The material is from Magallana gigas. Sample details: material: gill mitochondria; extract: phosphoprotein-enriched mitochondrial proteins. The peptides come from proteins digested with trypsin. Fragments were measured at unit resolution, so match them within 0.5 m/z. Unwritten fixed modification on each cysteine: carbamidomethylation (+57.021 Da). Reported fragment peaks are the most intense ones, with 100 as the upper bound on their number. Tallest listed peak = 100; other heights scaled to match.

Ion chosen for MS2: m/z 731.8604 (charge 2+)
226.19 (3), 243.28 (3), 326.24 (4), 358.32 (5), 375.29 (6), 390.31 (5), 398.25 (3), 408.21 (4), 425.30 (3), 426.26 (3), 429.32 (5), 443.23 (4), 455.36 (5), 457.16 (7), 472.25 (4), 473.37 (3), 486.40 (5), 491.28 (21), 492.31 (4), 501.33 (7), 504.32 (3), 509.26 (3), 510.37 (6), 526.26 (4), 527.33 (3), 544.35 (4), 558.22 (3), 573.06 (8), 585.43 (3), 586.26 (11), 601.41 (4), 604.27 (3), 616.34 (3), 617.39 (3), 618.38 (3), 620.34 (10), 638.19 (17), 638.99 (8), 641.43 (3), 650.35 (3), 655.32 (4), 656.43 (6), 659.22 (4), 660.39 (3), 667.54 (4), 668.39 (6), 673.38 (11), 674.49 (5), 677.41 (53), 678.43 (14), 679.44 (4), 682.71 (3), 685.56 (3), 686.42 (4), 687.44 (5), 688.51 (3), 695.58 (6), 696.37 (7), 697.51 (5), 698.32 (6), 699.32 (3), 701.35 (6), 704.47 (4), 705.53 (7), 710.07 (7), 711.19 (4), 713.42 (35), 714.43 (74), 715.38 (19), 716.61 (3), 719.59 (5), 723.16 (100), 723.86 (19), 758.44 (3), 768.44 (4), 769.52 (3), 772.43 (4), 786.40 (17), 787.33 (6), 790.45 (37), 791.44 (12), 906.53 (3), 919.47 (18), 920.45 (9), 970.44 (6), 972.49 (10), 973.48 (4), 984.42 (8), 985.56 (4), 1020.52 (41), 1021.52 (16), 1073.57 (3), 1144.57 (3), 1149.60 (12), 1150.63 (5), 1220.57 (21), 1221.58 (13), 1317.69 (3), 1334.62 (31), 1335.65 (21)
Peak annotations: 226.19 b2-NH3; 243.28 b2; 390.31 y3; 425.30 b4-H2O; 426.26 b4-NH3; 443.23 b4; 491.28 y4; 492.31 y4 isotope; 526.26 b5-H2O; 544.35 b5; 620.34 y5; 655.32 b6-H2O; 673.38 b6; 674.49 b6 isotope; 677.41 y6; 678.43 y6 isotope; 723.16 p-H2O 2+; 758.44 a7; 768.44 b7-H2O; 772.43 y7-H2O; 786.40 b7; 787.33 b7 isotope; 790.45 y7; 791.44 y7 isotope; 919.47 y8; 920.45 y8 isotope; 972.49 b9; 973.48 b9 isotope; 1020.52 y9; 1021.52 y9 isotope; 1073.57 b10; 1149.60 y10; 1150.63 y10 isotope; 1220.57 y11; 1221.58 y11 isotope; 1317.69 y12-NH3; 1334.62 y12; 1335.65 y12 isotope
Best hit: KNAETELGETSQR
Est. probability: 99%
Other possibilities: nothing close
PTMs: none
Monoisotopic mass: 1461.7059 Da
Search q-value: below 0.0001
From protein: Paramyosin (CGI_10001653, K1QTC1)
Protein positions: 680-692
Measured neutral mass: 1461.706 Da
Order taken from the database: S11-R13